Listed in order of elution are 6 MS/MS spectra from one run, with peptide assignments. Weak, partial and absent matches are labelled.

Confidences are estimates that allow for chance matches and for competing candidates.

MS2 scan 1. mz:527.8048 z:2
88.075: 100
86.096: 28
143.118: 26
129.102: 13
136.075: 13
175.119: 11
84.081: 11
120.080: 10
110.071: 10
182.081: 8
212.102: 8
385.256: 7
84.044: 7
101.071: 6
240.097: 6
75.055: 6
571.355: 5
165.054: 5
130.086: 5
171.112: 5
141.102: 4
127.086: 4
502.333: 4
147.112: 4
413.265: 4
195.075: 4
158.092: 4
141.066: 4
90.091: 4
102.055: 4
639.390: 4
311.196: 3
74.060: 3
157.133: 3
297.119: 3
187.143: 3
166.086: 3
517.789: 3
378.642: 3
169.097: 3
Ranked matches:
* GISSAHTLLR (prob. 0.60)
* anything else (prob. 0.40)
Precursor neutral mass: 1053.595 Da
Peak labels: 175.119 y1+ +R | 502.333 y4+ +TLL | 639.390 y5+ +H | 171.112 b2+ +GI | 158.092 y1-NH3+ | 311.196 y5-H2O++ | 143.118 a2+ | 74.060 imm(T) | 86.096 imm(L/I) | 110.071 imm(H)

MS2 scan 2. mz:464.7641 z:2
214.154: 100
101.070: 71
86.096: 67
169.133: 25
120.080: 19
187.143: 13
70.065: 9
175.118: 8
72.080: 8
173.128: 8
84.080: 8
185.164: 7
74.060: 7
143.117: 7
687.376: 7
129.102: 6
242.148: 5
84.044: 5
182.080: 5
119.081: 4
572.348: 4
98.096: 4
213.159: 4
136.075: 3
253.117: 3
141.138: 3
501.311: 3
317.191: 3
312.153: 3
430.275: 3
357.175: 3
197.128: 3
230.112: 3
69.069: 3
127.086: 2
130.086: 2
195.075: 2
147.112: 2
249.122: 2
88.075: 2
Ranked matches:
* [Carbamidomethyl]-AIDAALAAR (prob. 0.70)
* anything else (prob. 0.30)
Precursor neutral mass: 927.514 Da
Peak labels: 175.118 y1+ +R | 317.191 y3+ +AA | 430.275 y4+ +L | 501.311 y5+ +A | 572.348 y6+ +A | 687.376 y7+ +D | 242.148 b2+ +[Carbamidomethyl]-AI | 357.175 b3+ +D | 101.070 a1+ | 214.154 a2+ | 86.096 imm(L/I)

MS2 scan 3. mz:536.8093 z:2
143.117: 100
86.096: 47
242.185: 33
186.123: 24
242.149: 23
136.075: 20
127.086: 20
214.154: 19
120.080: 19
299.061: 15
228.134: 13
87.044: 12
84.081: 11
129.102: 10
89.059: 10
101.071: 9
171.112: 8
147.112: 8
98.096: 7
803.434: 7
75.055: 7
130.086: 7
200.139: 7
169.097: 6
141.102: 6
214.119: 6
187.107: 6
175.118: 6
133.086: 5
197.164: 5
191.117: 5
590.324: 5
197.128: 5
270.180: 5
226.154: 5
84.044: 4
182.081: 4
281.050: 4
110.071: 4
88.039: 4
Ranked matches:
* [Carbamidomethyl]-IVNVSSALGR (prob. 0.40)
* anything else (prob. 0.60)
Precursor neutral mass: 1071.604 Da
Peak labels: 175.118 y1+ +R | 590.324 y6+ | 803.434 y8+ +NV | 171.112 b1+ +[Carbamidomethyl]-I | 270.180 b2+ +V | 143.117 a1+ | 242.185 a2+ | 169.097 internal VS-H2O | 186.123 internal VN-CO | 187.107 internal VS | 214.119 internal VN | 242.149 internal ALG | 86.096 imm(L/I)

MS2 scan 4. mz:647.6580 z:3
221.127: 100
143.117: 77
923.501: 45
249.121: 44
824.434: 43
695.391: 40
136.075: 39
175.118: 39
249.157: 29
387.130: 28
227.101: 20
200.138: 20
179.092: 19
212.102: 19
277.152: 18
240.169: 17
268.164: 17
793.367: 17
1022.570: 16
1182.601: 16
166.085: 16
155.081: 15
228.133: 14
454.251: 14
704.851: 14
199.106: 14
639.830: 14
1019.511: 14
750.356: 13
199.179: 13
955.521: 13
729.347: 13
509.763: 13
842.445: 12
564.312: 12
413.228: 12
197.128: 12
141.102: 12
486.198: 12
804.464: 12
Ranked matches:
* TFVGQPEC[Carbamidomethyl]VVEGALHAAR (prob. 0.99)
Modified residues: carbamidomethylation on C8
Theoretical neutral mass: 1939.9574 Da
Intensity explained: 48%
Cleavages seen: 9 of 17
Precursor neutral mass: 1939.952 Da
Termini: one end was not made by the enzyme
Peak labels: 175.118 y1+ +R | 454.251 y4+ +HAA | 695.391 y7+ +GAL | 824.434 y8+ +E | 923.501 y9+ +V | 1022.570 y10+ +V | 1182.601 y11+ +C[Carbamidomethyl] | 704.851 y13++ +PE | 249.121 b2+ +TF | 221.127 a2+ | 199.106 internal PE-CO | 227.101 internal PE | 387.130 internal PEC[Carbamidomethyl] | 486.198 internal PEC[Carbamidomethyl]V

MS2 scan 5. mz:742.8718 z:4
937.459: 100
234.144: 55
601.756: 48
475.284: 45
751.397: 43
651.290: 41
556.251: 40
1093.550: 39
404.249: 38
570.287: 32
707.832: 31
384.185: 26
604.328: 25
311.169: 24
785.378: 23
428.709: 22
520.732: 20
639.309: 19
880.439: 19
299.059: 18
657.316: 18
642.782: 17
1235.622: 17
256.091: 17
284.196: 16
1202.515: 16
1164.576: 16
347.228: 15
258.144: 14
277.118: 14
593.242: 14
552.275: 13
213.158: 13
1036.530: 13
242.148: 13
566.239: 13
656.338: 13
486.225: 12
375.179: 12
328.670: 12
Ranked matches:
* IVQLLGQC[Carbamidomethyl]DAEIFQEEGQIMPTYQR via the M+2 peak (prob. 0.35)
* anything else (prob. 0.65)
Precursor neutral mass: 2967.458 Da (M+2 peak)
Peak labels: 1036.530 y8+ | 1093.550 y9+ +G | 657.316 y22++++ | 213.158 b2+ +IV

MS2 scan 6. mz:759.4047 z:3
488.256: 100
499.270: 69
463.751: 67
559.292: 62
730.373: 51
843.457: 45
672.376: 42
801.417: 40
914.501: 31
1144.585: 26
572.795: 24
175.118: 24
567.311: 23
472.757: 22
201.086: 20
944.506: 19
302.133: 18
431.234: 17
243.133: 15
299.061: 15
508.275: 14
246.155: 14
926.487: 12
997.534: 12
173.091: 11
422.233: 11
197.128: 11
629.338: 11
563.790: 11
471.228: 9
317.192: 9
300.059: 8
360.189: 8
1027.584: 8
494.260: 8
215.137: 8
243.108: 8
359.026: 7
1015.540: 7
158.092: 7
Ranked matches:
* NRAEQLASVQYTLPKTAGGDR via the M+1 peak (prob. 0.80)
* anything else (prob. 0.20)
Precursor neutral mass: 2275.192 Da (M+1 peak)
Peak labels: 175.118 y1+ +R | 801.417 y8+ | 914.501 y9+ +L | 1015.540 y10+ +T | 508.275 y10++ | 471.228 b4+ | 158.092 y1-NH3+ | 997.534 y10-H2O+ | 499.270 y10-H2O++

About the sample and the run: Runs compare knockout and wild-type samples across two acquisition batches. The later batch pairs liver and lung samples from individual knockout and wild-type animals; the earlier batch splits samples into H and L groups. Cleavage enzyme: trypsin. Precursors were fragmented using HCD.